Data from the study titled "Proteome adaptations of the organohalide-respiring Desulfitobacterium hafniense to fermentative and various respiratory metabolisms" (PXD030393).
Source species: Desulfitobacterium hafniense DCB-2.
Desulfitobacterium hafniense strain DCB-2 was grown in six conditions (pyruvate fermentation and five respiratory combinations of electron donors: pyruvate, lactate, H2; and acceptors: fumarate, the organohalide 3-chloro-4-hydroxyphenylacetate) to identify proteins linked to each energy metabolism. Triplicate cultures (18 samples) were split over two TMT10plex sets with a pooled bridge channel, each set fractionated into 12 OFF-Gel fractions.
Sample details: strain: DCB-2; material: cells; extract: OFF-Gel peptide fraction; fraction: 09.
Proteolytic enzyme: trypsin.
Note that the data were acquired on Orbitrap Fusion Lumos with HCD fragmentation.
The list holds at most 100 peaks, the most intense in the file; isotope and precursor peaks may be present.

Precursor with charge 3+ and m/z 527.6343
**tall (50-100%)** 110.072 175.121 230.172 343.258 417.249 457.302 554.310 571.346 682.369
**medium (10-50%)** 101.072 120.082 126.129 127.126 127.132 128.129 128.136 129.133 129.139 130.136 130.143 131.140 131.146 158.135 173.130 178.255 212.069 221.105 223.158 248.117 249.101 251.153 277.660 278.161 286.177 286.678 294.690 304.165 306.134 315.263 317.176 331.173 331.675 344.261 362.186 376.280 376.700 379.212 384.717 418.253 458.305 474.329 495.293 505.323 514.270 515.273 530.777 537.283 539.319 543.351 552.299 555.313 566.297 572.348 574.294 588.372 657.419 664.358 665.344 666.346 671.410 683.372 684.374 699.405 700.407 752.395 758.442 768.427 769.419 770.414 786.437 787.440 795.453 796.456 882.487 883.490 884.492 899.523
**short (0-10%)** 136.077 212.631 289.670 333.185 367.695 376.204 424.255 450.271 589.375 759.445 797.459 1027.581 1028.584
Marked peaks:
* 175.12 = y1 +R
* 304.17 = y2 +E
* 417.25 = y3 +L
* 554.31 = y4 +H
* 277.66 = y4^2
* 682.37 = y5 +Q
* 795.45 = y6 +L
* 882.49 = y7 +S
* 343.26 = b1 +[TMT6plex]-I
* 457.30 = b2 +N
* 571.35 = b3 +N
* 699.41 = b4 +Q
* 786.44 = b5 +S
* 899.52 = b6 +L
* 1027.58 = b7 +Q
* 537.28 = y4-NH3
* 664.36 = y5-H2O
* 665.34 = y5-NH3
* 768.43 = b5-H2O
* 769.42 = b5-NH3
* 315.26 = a1
* 543.35 = a3
* 671.41 = a4
* 758.44 = a5
* 223.16 = int(HL-CO)
* 251.15 = int(HL)
* 379.21 = int(LQH)
* 101.07 = Imm-Q
* 110.07 = Imm-H
* 230.17 = whole tag
* 126.13 = tag reporter
* 127.13 = tag reporter
* 127.13 = tag reporter
* 128.13 = tag reporter
* 128.14 = tag reporter
* 129.13 = tag reporter
* 129.14 = tag reporter
* 130.14 = tag reporter
* 130.14 = tag reporter
* 131.14 = tag reporter
* 131.15 = tag reporter
* 278.16 = y4^2 13C
* 344.26 = b1 13C
* 418.25 = y3 13C
* 458.31 = b2 13C
* 555.31 = y4 13C
* 572.35 = b3 13C
* 666.35 = y5-NH3 13C
* 683.37 = y5 13C
* 684.37 = y5 13C2
* 700.41 = b4 13C
* 759.45 = a5 13C
* 787.44 = b5 13C
* 796.46 = y6 13C
* 797.46 = y6 13C2
* 883.49 = y7 13C
* 884.49 = y7 13C2
* 1028.58 = b7 13C
Best candidate: [TMT6plex]-INNQSLQHLER
Assignment confidence: 0.99
PTMs: a TMT 6/10/11-plex tag on the N-terminus; Chemical formula: C64[13C]4H114N21[15N]O21; Monoisotopic mass: 1579.8633 Da; Mass error: +11.2 ppm; Explained intensity: 74%; Bonds covered: 10 of 10; From protein: Transcriptional regulator, TetR family (Dhaf_1623, B8FPE5); Species: Desulfitobacterium hafniense; Precursor neutral mass: 1579.881 Da